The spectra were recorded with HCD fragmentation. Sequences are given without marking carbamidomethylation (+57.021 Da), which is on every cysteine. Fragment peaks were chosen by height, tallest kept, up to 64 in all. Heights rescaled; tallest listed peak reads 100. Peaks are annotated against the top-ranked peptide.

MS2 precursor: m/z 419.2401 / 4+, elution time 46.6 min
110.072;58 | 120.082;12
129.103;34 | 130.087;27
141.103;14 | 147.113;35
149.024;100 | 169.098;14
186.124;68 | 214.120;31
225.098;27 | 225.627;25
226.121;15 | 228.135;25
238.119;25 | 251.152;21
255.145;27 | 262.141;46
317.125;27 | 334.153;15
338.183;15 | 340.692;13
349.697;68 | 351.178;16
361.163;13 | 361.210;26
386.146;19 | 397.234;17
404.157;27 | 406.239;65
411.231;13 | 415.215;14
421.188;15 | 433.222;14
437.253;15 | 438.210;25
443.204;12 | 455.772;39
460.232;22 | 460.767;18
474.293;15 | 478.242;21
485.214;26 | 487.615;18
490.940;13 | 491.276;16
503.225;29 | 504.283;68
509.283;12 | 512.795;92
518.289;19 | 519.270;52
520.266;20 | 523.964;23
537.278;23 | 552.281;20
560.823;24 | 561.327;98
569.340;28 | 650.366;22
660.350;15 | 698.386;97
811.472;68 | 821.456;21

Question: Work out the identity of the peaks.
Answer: {"H immonium": 110.072, "y1-H2O": 129.103, "y1-NH3": 130.087, "y1": 147.113, "a2": 186.124, "b2": 214.120, "internal-HS": 225.098, "internal-LN": 228.135, "internal-LH": 251.152, "y2": 262.141, "b3-NH3": 334.153, "internal-LHS": 338.183, "y6-H2O(2+)": 340.692, "y6(2+)": 349.697, "b3": 351.178, "y3": 361.210, "y7-H2O(2+)": 397.234, "y7(2+)": 406.239, "b4-NH3": 421.188, "internal-HSVL": 437.253, "b4": 438.210, "y8(2+)": 455.772, "y4": 474.293, "y13(3+)": 487.615, "y9-NH3(2+)": 504.283, "a5": 509.283, "y9(2+)": 512.795, "b5-H2O": 519.270, "b5": 537.278, "y10-NH3(2+)": 560.823, "y5": 561.327, "y10(2+)": 569.340, "b6": 650.366, "y6": 698.386, "y7": 811.472}

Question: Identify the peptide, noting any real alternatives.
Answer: {"NVHSVLNVLHSLVDK": 0.99}

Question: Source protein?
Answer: Eukaryotic translation initiation factor 3 subunit L (EIF3L, Q9Y262), residues 223 to 237.

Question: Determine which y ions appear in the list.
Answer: y1, y2, y3, y4, y5, y6, y7, y8, y9, y10 and y13.